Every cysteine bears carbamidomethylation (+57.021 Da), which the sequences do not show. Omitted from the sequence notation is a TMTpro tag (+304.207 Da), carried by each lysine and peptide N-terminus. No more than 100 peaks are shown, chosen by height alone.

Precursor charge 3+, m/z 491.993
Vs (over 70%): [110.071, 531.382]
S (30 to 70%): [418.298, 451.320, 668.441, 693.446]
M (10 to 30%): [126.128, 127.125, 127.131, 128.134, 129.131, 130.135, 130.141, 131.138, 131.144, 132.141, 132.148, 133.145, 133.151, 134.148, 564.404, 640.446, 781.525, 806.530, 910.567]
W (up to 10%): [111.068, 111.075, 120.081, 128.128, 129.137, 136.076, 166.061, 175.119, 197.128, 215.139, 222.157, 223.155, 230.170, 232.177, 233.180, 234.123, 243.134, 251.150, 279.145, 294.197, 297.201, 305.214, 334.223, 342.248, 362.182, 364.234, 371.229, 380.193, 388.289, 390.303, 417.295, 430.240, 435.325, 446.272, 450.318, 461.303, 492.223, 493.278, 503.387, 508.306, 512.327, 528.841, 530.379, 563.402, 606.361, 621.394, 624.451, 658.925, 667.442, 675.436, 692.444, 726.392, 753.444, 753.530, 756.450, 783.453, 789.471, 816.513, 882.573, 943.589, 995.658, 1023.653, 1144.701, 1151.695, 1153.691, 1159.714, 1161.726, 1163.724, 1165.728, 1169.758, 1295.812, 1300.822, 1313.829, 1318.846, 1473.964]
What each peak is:
451.32 → y_1
564.40 → y_2
693.45 → y_3
806.53 → y_4
943.59 → y_5
528.84 → y_6++
418.30 → b_1
531.38 → b_2
668.44 → b_3
781.53 → b_4
910.57 → b_5
1023.65 → b_6
512.33 → b_6++
675.44 → y_3-H2O
390.30 → a_1
503.39 → a_2
640.45 → a_3
753.53 → a_4
882.57 → a_5
995.66 → a_6
1473.96 → precursor
215.14 → int LE-CO
223.16 → int IH-CO
243.13 → int LE
251.15 → int IH
362.18 → int HLE-H2O
364.23 → int IHL
380.19 → int HLE
493.28 → int IHLE
110.07 → imm H
305.21 → whole tag
126.13 → tag reporter
127.13 → tag reporter
127.13 → tag reporter
128.13 → tag reporter
128.13 → tag reporter
129.13 → tag reporter
129.14 → tag reporter
130.14 → tag reporter
130.14 → tag reporter
131.14 → tag reporter
131.14 → tag reporter
132.14 → tag reporter
132.15 → tag reporter
133.15 → tag reporter
133.15 → tag reporter
134.15 → tag reporter
111.08 → imm H isotope
Shortlist: {"LIHLEIK": 0.99}
PTMs: only the fixed ones; Formula: C57[13C]14H122N12[15N]4O16; Calculated mass: 1472.9576 Da; Bonds covered: 6 of 6; Stretches of unproven order: none

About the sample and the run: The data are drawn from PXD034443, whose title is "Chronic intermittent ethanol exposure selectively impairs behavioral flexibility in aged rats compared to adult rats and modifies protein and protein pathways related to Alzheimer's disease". Biological source: Rattus norvegicus. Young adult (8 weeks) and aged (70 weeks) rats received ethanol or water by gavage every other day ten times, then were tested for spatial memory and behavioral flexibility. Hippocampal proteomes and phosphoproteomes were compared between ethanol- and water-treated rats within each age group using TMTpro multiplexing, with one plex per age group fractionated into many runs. The sample: material: hippocampus; time: young adult (8 weeks old at start); tmt mix: ethanol gavage and water gavage rats; fraction: 17. Proteolysis: trypsin. The instrument used was Q Exactive HF.